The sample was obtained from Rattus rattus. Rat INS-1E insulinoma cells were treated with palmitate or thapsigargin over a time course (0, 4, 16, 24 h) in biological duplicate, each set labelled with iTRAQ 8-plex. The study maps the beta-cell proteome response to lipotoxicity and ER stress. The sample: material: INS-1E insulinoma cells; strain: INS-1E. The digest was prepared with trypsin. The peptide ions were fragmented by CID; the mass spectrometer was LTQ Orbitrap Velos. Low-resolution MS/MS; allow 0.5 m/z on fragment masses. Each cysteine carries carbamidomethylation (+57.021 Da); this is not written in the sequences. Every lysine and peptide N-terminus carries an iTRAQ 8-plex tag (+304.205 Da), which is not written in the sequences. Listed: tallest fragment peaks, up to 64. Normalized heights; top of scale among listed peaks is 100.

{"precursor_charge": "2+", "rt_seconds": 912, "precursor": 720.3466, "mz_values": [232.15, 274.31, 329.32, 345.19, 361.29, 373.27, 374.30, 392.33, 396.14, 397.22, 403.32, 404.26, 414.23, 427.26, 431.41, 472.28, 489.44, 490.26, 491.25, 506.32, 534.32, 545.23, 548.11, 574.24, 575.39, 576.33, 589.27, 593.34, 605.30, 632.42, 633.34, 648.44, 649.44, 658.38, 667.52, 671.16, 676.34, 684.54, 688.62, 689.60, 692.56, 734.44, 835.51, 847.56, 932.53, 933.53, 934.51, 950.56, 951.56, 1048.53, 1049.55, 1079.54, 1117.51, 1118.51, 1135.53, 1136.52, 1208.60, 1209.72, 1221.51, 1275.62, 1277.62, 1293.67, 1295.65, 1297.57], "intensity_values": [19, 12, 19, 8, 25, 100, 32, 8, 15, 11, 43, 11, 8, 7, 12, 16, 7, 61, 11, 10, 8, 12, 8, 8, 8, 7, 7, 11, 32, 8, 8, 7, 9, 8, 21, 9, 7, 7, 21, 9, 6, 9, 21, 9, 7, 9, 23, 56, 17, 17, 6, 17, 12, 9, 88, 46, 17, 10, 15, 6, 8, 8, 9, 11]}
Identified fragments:
ion	m/z
y2	232.15
y3	361.29
y4	490.26
y5	605.30
y6	734.44
y7	847.56
y8	934.51
y9	1048.53
b1	392.33
b2	506.32
b3	593.34
b5	835.51
b6	950.56
b7	1079.54
b8	1208.60
y4-H2O	472.28
b2-NH3	489.44
b6-H2O	932.53
b6-NH3	933.53
y4 isotope	491.25
b6 isotope	951.56
y9 isotope	1049.55
b8 isotope	1209.72
Best hit: SNSLEDEEGR (high, 99%)
Modified residues: only the fixed ones
Chemical formula: C50[13C]7H94N17[15N]O25
Share of listed intensity explained: 38%
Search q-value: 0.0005
Source protein: Trafficking protein particle complex subunit 8 (Trappc8, F1M9W9)
Position in protein: 1093-1102
Observed mass: 1438.679 Da
Stretches of unproven order: G9-R10